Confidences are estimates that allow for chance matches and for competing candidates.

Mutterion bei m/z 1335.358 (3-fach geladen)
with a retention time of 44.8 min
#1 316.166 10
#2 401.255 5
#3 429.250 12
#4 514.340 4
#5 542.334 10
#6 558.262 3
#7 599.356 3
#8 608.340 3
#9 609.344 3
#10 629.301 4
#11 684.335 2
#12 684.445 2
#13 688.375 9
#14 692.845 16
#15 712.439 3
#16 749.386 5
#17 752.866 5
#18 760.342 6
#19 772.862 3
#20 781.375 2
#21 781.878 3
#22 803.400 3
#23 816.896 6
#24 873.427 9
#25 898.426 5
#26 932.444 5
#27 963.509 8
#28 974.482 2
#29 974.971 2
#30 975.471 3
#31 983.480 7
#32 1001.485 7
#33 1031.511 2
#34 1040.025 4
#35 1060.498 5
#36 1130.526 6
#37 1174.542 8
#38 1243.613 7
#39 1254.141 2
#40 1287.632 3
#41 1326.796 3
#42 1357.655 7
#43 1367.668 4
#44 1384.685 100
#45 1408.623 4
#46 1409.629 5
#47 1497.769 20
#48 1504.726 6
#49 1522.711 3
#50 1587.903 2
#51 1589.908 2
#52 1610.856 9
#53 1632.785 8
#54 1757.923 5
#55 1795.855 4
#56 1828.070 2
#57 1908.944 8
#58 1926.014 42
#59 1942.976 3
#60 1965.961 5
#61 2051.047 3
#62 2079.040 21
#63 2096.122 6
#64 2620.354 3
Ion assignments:
316.166: PAF internal
429.250: LPAF internal
542.334: PAFLL internal
558.262: b5
629.301: b6
684.335: y12-NH3^2
688.375: y6
692.845: y12^2
749.386: y13^2
752.866: b13^2
760.342: b7
772.862: b14-NH3^2
781.375: b14^2
781.878: b14^2+i
803.400: y7
816.896: b15^2
873.427: b8
898.426: b16^2
932.444: y8
963.509: y17^2
974.482: b18-H2O^2
974.971: b18-NH3^2
975.471: b18-NH3^2+i
983.480: b18^2
1001.485: b9
1031.511: b19-NH3^2
1040.025: b19^2
1060.498: y9
1130.526: b10
1174.542: y10
1243.613: b11
1254.141: b23^2
1287.632: y11
1357.655: b12
1367.668: y12-NH3
1384.685: y12
1497.769: y13
1504.726: b13
1610.856: y14
1632.785: b15
1757.923: y15
1795.855: b16
1908.944: b17
1926.014: y17
1965.961: b18
2051.047: a19
2079.040: b19
2096.122: y19
2620.354: b24
Sequence: RNSEAAMLQELNFGAYLGLPAFLLPLNQEDNTNLAR
ID confidence: 0.99
Close rivals: -
Formula: C177H279N49O55S
Cleavages seen: 25 of 35
Protein's organism: Homo sapiens
Precursor neutral mass: 4003.052 Da

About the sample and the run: Sample from Homo sapiens. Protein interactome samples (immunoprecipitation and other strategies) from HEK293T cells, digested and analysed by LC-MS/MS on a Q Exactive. Recorded for this sample: strain: HEK293T; material: cells; treatment: MAGED2 R446C bait; genotype: MAGED2 R446C. The sample was digested using trypsin. Dissociation method: HCD.